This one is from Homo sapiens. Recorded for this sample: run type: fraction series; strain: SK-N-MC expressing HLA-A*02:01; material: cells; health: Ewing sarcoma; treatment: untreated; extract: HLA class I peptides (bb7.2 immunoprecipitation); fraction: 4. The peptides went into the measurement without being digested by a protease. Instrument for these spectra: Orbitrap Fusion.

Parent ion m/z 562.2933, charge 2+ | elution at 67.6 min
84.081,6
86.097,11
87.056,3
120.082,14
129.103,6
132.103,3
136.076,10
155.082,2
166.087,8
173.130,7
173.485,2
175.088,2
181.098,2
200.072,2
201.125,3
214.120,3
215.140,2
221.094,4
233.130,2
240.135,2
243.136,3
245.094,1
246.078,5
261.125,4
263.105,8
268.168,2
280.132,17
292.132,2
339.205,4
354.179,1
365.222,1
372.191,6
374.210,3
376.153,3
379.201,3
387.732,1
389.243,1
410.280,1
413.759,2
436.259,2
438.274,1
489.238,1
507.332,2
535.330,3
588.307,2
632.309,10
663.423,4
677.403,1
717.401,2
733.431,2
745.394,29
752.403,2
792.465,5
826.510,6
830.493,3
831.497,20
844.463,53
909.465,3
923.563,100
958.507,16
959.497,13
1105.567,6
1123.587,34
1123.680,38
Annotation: immonium K-17 = 84.081, immonium L/I = 86.097, immonium N = 87.056, immonium F = 120.082, immonium Y = 136.076, y1 = 166.087, b2-17 = 240.135, y2-17 = 263.105, y2 = 280.132, b3-18 = 354.179, b3 = 372.191, internal-PYL = 374.210, internal-DPY = 376.153, y3 = 379.201, internal-DPYL = 489.238, b5 = 632.309, a6 = 717.401, b6 = 745.394, y6 = 752.403, b7 = 844.463, b8 = 958.507, precursor = 1123.587
Proposed peptide: KQDPYLVNF
Match confidence: 0.99
PTMs: none; Formula: C53H78N12O15; Theoretical neutral mass: 1122.5710 Da; Explained intensity: 47%; Residues the ladder does not order: K1-D3, P4-Y5